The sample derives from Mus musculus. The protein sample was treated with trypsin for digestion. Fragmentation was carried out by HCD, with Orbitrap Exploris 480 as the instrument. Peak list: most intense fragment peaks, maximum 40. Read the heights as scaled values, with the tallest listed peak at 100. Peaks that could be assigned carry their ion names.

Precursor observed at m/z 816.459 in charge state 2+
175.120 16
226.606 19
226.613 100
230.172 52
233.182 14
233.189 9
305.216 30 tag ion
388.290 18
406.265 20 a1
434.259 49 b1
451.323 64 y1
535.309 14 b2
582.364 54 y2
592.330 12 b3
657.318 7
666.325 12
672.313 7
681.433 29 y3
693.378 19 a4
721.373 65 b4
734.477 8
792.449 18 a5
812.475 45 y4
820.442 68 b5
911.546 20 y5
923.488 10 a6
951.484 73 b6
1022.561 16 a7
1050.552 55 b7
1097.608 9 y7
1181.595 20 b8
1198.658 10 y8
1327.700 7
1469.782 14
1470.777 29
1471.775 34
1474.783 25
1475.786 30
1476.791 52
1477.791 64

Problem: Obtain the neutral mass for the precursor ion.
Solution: The neutral mass is 1630.903 Da, from (m/z − 1.00728) × 2.

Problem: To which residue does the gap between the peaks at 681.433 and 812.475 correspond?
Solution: The gap amounts to 131.042; the matching residue is methionine (M) at residue mass 131.040.

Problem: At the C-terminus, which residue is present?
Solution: That is lysine (K).

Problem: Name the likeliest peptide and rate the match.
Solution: [+304.2071]-ETGEVMVMK[+304.2071] (0.99)

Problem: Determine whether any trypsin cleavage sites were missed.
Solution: Missed cleavages: none.

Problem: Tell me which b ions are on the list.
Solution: b1, b2, b3, b4, b5, b6, b7 and b8.